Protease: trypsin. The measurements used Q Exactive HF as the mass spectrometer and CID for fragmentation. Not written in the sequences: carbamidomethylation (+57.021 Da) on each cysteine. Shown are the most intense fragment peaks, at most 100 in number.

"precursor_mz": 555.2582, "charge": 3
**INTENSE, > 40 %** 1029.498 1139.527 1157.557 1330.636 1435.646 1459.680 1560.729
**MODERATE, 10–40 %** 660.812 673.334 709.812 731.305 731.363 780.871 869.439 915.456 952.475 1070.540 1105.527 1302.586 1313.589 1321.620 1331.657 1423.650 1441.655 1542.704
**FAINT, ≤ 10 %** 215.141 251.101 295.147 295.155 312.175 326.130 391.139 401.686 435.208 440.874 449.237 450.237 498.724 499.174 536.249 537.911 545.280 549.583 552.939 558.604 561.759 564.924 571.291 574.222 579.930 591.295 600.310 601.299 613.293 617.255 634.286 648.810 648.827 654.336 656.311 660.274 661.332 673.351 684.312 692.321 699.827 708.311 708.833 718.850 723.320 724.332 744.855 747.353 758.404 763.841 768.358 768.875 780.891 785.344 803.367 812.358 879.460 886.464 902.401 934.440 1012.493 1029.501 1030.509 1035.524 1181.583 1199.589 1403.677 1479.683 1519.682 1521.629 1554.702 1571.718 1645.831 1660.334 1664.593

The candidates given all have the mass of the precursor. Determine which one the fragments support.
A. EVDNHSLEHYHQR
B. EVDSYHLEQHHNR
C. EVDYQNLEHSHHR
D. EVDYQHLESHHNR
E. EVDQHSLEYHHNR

C = EVDYQNLEHSHHR.

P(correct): 99%
Fragment annotation:
295.155  y2-NH3
312.175  y2
401.686  y6++
449.237  y3
549.583  prec-NH3+++
617.255  b5-H2O
660.812  y10++
673.334  y5
709.812  y11-NH3++
731.305  b6-H2O
785.344  y6-NH3
915.456  y7
1029.498  y8
1030.509  y8 iso1
1157.557  y9
1435.646  y11